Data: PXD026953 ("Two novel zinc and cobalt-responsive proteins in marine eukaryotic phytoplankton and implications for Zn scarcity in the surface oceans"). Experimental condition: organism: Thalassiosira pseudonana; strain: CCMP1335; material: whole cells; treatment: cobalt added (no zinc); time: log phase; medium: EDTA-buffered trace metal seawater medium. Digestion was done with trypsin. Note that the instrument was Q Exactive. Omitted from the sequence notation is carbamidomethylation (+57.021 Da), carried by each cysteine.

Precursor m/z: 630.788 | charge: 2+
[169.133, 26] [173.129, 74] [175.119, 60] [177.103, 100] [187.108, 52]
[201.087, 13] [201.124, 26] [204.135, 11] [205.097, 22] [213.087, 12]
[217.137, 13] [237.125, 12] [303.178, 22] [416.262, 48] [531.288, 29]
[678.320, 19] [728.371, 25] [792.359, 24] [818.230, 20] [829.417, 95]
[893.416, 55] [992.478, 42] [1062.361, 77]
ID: GFYTNM(ox)DIQR
Estimated probability: 0.99
Modified residues: oxidation on M6
Formula: C54H81N15O18S
Intensity explained: 62%
Backbone bonds with an ion: 8 of 9
Neutral mass: 1259.561 Da
Order not fixed by the main ion series: G1-F2
Ion assignments: 175.119 [y(1)]; 177.103 [a(2)]; 205.097 [b(2)]; 303.178 [y(2)]; 416.262 [y(3)]; 531.288 [y(4)]; 678.320 [y(5)]; 728.371 [y(6)-CH4SO]; 792.359 [y(6)]; 829.417 [y(7)-CH4SO]; 893.416 [y(7)]; 992.478 [y(8)-CH4SO]